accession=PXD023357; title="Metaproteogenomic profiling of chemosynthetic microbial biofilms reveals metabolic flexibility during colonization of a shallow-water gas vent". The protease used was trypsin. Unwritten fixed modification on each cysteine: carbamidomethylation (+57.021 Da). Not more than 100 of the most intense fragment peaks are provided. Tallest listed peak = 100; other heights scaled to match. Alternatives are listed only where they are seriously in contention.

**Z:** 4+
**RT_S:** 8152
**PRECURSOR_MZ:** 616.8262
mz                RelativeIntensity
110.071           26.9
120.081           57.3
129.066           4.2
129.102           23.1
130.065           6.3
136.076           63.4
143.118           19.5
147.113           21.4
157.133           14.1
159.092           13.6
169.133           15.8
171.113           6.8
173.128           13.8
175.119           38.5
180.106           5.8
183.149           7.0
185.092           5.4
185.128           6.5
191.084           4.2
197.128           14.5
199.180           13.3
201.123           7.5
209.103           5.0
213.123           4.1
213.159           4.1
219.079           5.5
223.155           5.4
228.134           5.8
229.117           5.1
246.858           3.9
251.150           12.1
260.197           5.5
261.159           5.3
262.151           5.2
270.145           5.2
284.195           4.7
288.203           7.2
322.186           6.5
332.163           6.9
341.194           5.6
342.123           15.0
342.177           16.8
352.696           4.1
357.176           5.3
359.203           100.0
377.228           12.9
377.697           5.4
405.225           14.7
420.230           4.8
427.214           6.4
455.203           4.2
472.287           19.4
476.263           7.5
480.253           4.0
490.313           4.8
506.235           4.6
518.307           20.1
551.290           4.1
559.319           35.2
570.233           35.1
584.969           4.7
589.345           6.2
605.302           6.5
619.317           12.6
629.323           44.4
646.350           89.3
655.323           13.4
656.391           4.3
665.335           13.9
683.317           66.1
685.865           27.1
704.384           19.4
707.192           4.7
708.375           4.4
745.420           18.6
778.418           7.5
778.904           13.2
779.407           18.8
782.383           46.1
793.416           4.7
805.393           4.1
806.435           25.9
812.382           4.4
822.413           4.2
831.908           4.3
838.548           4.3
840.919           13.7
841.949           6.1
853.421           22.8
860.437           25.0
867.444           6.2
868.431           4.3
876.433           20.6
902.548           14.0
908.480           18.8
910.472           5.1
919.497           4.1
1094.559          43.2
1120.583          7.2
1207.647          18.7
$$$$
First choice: M(+15.99)GHIDLVAPVAHIWYVSSLPSR
Assignment confidence: 0.99
Could also be: none
Formula: C113H174N30O30S
Bonds covered: 18 of 21
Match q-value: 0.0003
Measured neutral mass: 2463.276 Da
Ions assigned:
110.071	immonium H
136.076	immonium Y
143.118	VA-CO internal
159.092	immonium W
169.133	PV-CO internal
171.113	VA internal
173.128	SL-CO internal
175.119	y1
180.106	y3++
185.092	PS internal
197.128	PV internal
201.123	SL internal
209.103	AH internal
213.159	LV internal
223.155	HI-CO internal
228.134	y4-NH3++
229.117	ID internal
251.150	HI internal
262.151	y2
284.195	LVA internal
322.186	AHI internal
341.194	y3-H2O
342.123	b3
342.177	y3-NH3
359.203	y3
405.225	PVAH internal
427.214	b8++
455.203	b4
472.287	y4
506.235	b5-CH4SO
518.307	PVAHI internal
559.319	y5
570.233	b5
619.317	b6-CH4SO
629.323	b12++
646.350	y6
655.323	a6
683.317	b6
685.865	b13++
704.384	PVAHIW internal
708.375	y12++
745.420	y7
778.904	b14++
779.407	b14++ iso1
782.383	b7
806.435	y14++
841.949	y15++
853.421	b8
860.437	b15++
908.480	y8
1094.559	y9
1120.583	b11
1207.647	y10